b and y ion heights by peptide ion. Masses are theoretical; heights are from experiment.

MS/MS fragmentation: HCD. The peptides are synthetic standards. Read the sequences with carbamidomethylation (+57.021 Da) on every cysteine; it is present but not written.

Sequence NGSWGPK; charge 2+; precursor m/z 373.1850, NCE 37
147.113 (364) = y1,
172.072 (45) = b2,
244.166 (589) = y2,
301.187 (999) = y3,
487.266 (303) = y4,
574.298 (83) = y5,
631.320 (147) = y6

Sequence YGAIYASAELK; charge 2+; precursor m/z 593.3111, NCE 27
147.113 (25) = y1,
221.092 (359) = b2,
260.197 (54) = y2,
292.129 (650) = b3,
389.239 (18) = y3,
391.208 (22) = y7 2+,
405.213 (144) = b4,
447.750 (24) = y8 2+,
460.277 (32) = y4,
483.269 (10) = y9 2+,
511.779 (1) = y10 2+,
547.309 (132) = y5,
568.277 (31) = b5,
618.346 (332) = y6,
639.314 (17) = b6,
726.346 (3) = b7,
781.409 (999) = y7,
797.383 (2) = b8,
894.493 (273) = y8,
926.425 (7) = b9,
965.530 (143) = y9,
1022.552 (176) = y10,
1039.510 (3) = b10

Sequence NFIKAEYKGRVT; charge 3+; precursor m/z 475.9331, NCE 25
120.066 (14) = y1,
219.134 (4) = y2,
262.119 (232) = b2,
280.679 (58) = y5 2+,
352.192 (4) = b6 2+,
362.211 (703) = y6 2+,
375.203 (79) = b3,
426.732 (32) = y7 2+,
432.257 (250) = y4,
462.251 (242) = y8 2+,
497.771 (7) = b8 2+,
503.298 (2) = b4,
526.298 (392) = y9 2+,
560.352 (49) = y5,
574.335 (28) = b5,
582.840 (999) = y10 2+,
604.333 (4) = b10 2+,
653.867 (3) = b11 2+,
656.375 (193) = y11 2+,
703.377 (107) = b6,
723.415 (20) = y6,
852.457 (15) = y7,
866.441 (10) = b7,
923.495 (32) = y8,
1051.589 (2) = y9

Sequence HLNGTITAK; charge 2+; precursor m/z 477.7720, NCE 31
147.113 (999) = y1,
218.150 (267) = y2,
251.150 (556) = b2,
319.198 (283) = y3,
422.215 (109) = b4,
523.262 (217) = b5,
636.346 (232) = b6,
704.394 (460) = y7,
737.394 (135) = b7,
817.478 (277) = y8

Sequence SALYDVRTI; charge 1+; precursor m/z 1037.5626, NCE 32
159.076 (31) = b2,
233.150 (34) = y2,
272.160 (112) = b3,
389.251 (54) = y3,
488.319 (999) = y4,
550.251 (71) = b5,
603.346 (28) = y5,
649.319 (21) = b6,
766.409 (16) = y6,
805.420 (109) = b7,
906.468 (45) = b8

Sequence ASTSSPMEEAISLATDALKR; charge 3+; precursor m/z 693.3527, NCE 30
159.076 (119) = b2,
175.119 (76) = y1,
387.727 (34) = y7 2+,
487.335 (80) = y4,
579.846 (56) = y11 2+,
602.362 (113) = y5,
644.367 (55) = y12 2+,
703.410 (124) = y6,
708.888 (86) = y13 2+,
774.447 (221) = y7,
822.935 (999) = y15 2+,
866.451 (381) = y16 2+,
887.531 (107) = y8,
909.967 (312) = y17 2+,
960.491 (173) = y18 2+,
974.563 (379) = y9,
1087.647 (118) = y10,
1158.684 (80) = y11,
1416.769 (55) = y13

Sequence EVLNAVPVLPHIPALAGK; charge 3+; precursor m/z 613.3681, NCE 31
147.113 (111) = y1,
204.134 (110) = y2,
229.118 (368) = b2,
275.171 (90) = y3,
342.202 (54) = b3,
403.748 (71) = y8 2+,
452.274 (248) = y9 2+,
508.816 (179) = y10 2+,
527.282 (91) = b5,
556.345 (452) = y6,
606.877 (999) = y12 2+,
656.411 (184) = y13 2+,
669.429 (85) = y7,
691.930 (33) = y14 2+,
748.951 (24) = y15 2+,
806.488 (104) = y8,
903.541 (750) = y9,
1016.625 (81) = y10,
1212.746 (432) = y12

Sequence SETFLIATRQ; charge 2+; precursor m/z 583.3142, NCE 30
147.076 (78) = y1,
217.082 (441) = b2,
303.178 (69) = y2,
318.130 (284) = b3,
404.225 (229) = y3,
465.198 (90) = b4,
475.262 (781) = y4,
578.282 (101) = b5,
588.346 (999) = y5,
691.366 (19) = b6,
701.430 (620) = y6,
848.499 (314) = y7,
949.547 (292) = y8,
1019.552 (40) = b9

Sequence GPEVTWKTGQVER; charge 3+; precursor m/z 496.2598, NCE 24
155.081 (254) = b2,
175.119 (22) = y1,
266.148 (3) = y4 2+,
284.124 (363) = b3,
294.659 (3) = y5 2+,
304.162 (21) = y2,
345.182 (17) = y6 2+,
383.193 (106) = b4,
399.711 (2) = b7 2+,
403.230 (43) = y3,
409.230 (121) = y7 2+,
450.235 (4) = b8 2+,
478.745 (8) = b9 2+,
484.240 (66) = b5,
502.270 (312) = y8 2+,
531.289 (37) = y4,
552.793 (999) = y9 2+,
588.310 (109) = y5,
602.328 (739) = y10 2+,
666.849 (689) = y11 2+,
670.320 (14) = b6,
689.358 (209) = y6,
715.375 (8) = y12 2+,
798.414 (4) = b7,
817.453 (97) = y7,
899.462 (4) = b8,
1003.532 (12) = y8,
1104.580 (4) = y9

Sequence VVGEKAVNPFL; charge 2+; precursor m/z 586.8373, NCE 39
132.102 (66) = y1,
199.144 (579) = b2,
256.166 (80) = b3,
279.170 (252) = y2,
376.223 (298) = y3,
385.208 (108) = b4,
399.229 (46) = b8 2+,
447.756 (13) = b9 2+,
490.266 (63) = y4,
513.303 (90) = b5,
584.340 (327) = b6,
683.409 (263) = b7,
788.466 (21) = y7,
797.452 (999) = b8,
917.509 (7) = y8,
974.531 (50) = y9,
1041.573 (6) = b10,
1073.599 (9) = y10

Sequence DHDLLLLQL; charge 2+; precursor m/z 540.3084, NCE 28
132.102 (70) = y1,
253.093 (27) = b2,
260.160 (143) = y2,
354.190 (36) = b6 2+,
368.120 (46) = b3,
373.245 (33) = y3,
410.732 (61) = b7 2+,
474.761 (3) = b8 2+,
481.204 (145) = b4,
486.329 (5) = y4,
594.288 (456) = b5,
707.372 (999) = b6,
820.456 (326) = b7,
948.515 (58) = b8

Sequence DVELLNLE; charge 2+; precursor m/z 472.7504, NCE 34
148.060 (999) = y1,
215.103 (5) = b2,
261.145 (301) = y2,
684.356 (264) = b6,
797.440 (69) = b7

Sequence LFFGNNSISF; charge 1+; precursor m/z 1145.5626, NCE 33
166.086 (32) = y1,
253.118 (245) = y2,
261.160 (999) = b2,
366.202 (41) = y3,
408.228 (196) = b3,
453.234 (19) = y4,
465.250 (134) = b4,
567.277 (25) = y5,
579.293 (282) = b5,
693.336 (278) = b6,
780.367 (365) = b7,
885.410 (58) = y8,
893.452 (45) = b8

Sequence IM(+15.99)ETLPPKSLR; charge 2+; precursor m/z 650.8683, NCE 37
175.119 (265) = y1,
261.127 (214) = b2,
349.221 (149) = y6 2+,
491.217 (55) = b4,
600.383 (132) = y5,
697.436 (999) = y6,
810.520 (141) = y7,
911.567 (203) = y8,
1040.610 (331) = y9